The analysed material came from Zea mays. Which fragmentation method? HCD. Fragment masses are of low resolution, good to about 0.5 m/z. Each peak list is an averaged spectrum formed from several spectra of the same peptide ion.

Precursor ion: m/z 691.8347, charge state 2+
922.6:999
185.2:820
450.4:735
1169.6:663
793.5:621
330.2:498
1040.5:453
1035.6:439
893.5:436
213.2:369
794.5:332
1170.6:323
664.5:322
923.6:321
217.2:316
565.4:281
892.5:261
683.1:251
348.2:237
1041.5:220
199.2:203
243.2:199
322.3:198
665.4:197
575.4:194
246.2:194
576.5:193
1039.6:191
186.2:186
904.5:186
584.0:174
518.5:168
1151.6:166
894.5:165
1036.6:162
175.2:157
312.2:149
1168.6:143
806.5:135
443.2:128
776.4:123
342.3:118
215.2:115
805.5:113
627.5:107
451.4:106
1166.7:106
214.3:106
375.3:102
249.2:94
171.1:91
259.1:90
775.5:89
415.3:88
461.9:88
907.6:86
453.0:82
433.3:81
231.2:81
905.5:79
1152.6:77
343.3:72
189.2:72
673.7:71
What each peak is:
450.4 y3
565.4 y4
664.5 y5
793.5 y6
922.6 y7
461.9 y7^2+
1035.6 y8
518.5 y8^2+
1166.7 y9
584.0 y9^2+
627.5 y10^2+
217.2 b2
348.2 b3
775.5 y6-H2O
776.4 y6-NH3
904.5 y7-H2O
199.2 b2-H2O
330.2 b3-H2O
443.2 b4-H2O
189.2 a2
433.3 y3-NH3 or a4
683.1 precursor-H2O^2+
451.4 y3 M+1
794.5 y6 M+1
923.6 y7 M+1
1036.6 y8 M+1
Match: ESMLEEVDFRK
Reliability: 99%
PTMs: none
Chemical formula: C59H95N15O21S
Order not shown by the fragments: F9-K11